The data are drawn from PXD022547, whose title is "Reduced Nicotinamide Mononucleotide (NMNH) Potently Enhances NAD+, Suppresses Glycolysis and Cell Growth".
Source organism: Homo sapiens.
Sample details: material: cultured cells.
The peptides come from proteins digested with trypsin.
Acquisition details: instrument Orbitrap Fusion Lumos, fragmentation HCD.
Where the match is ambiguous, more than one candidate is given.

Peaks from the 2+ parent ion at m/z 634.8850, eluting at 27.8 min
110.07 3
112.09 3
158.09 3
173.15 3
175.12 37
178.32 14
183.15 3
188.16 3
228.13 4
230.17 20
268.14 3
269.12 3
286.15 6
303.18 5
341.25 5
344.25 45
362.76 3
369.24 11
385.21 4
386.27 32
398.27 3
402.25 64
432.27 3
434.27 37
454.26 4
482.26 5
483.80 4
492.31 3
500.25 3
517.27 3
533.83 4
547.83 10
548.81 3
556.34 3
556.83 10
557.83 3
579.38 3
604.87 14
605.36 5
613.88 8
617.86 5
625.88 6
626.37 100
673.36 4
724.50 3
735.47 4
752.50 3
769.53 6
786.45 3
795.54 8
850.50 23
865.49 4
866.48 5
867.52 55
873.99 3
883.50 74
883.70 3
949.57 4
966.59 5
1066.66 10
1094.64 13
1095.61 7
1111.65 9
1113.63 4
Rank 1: (+229.16)-RPLGVDVQR (prob. 99%)
Modifications: a TMT 6/10/11-plex tag on the N-terminus; Mass error: -0.7 ppm; Backbone bonds with an ion: 7 of 8; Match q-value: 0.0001; Species: Homo sapiens; Observed mass: 1267.755 Da; Order taken from the database: G4-V5
Peaks accounted for: 175.12 = y1+, 303.18 = y2+, 402.25 = y3+, 517.27 = y4+, 673.36 = y6+, 786.45 = y7+, 883.50 = y8+, 386.27 = b1+, 752.50 = b5+, 867.52 = b6+, 434.27 = b6++, 966.59 = b7+, 483.80 = b7++, 547.83 = b8++, 158.09 = y1-NH3+, 286.15 = y2-NH3+, 385.21 = y3-NH3+, 500.25 = y4-NH3+, 865.49 = y8-H2O+, 866.48 = y8-NH3+, 579.38 = b3-NH3+, 735.47 = b5-NH3+, 850.50 = b6-NH3+, 949.57 = b7-NH3+, 724.50 = a5+, 625.88 = p-H2O++, 626.37 = p-NH3++, 228.13 = internal-VQ, 482.26 = internal-PLGVD, 112.09 = imm(R-NH3), 230.17 = whole tag